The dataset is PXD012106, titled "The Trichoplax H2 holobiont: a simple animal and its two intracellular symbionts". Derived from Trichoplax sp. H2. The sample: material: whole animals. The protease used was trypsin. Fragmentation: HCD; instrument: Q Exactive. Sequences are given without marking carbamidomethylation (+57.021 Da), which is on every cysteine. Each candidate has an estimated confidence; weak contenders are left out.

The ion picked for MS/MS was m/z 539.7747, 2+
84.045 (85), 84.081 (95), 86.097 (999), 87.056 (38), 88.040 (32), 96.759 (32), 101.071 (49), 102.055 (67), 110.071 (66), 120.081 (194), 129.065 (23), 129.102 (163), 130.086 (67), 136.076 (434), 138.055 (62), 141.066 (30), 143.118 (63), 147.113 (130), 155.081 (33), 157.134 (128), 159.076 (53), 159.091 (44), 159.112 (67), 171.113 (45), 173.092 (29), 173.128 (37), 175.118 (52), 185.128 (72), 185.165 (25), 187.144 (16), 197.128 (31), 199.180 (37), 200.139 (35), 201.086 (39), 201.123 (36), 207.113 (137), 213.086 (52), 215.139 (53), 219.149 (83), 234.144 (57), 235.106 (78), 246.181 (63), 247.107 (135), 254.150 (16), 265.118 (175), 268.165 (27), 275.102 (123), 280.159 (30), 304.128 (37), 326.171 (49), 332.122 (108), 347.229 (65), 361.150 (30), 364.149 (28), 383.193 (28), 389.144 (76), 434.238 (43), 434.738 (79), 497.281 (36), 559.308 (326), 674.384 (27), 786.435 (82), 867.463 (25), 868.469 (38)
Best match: EYGGLPDLSK
Reliability: high, 99%
Modifications: none | Calculated monoisotopic mass: 1077.5342 Da | Error: +0.6 ppm | Share of listed intensity explained: 63% | Bonds covered: 5 of 9 | Precursor neutral mass: 1077.535 Da
Explained peaks: Imm-L/I at 86.10, Imm-Y at 136.08, y5 at 559.31, a2 at 265.12, y1-H2O at 129.10, y1 at 147.11, b2-H2O at 275.10, b3-H2O at 332.12, Imm-K-NH3 at 84.08, Imm-E-H2O at 84.05, y8 at 786.44, b4-H2O at 389.14, a1 at 102.06, y1-NH3 at 130.09, y3 at 347.23, internal-GL-CO at 143.12, y2 at 234.14, internal-PD at 213.09, internal-LPD at 326.17, internal-GL at 171.11, internal-LS-CO at 173.13, internal-LS at 201.12, Imm-D at 88.04, y5^2+ at 280.16, internal-GLPD at 383.19, internal-GLP at 268.17